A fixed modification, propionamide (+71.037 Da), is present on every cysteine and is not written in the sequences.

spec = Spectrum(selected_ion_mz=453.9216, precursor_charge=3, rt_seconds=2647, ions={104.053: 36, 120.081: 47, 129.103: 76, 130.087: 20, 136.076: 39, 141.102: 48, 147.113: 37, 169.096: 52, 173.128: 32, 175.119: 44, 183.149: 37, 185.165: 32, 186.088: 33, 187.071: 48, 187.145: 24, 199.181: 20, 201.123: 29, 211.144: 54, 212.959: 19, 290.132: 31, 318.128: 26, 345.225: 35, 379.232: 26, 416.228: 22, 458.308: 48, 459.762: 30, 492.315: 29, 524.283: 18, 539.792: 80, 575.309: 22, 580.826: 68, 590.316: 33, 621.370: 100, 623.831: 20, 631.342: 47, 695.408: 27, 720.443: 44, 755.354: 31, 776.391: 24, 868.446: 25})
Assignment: LPAPLIDDSYKK
Assignment confidence: very strong
Molecular formula: C63H102N14O19; Calculated monoisotopic mass: 1358.7446 Da; Mass error: -1.2 ppm; Backbone bonds with an ion: 7 of 11; From protein: Elongator complex protein 4 (ELP4, Q2TBH6); Protein positions: 129-140; Species: Bos taurus; Precursor neutral mass: 1358.743 Da; Residues whose order the peaks leave open: D7-K11
Labelled peaks: 147.11: y1 +K; 755.35: y6; 868.45: y7 +I; 539.79: y9^2 +PL; 575.31: y10^2 +A; 623.83: y11^2 +P; 416.23: y11^3; 211.14: b2 +LP; 379.23: b4 +AP; 492.32: b5 +L; 129.10: y1-H2O; 130.09: y1-NH3; 183.15: a2; 136.08: imm. Y

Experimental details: Species sampled: Bos taurus. Enzyme used for proteolysis: trypsin. For these measurements the instrument was Q Exactive HF.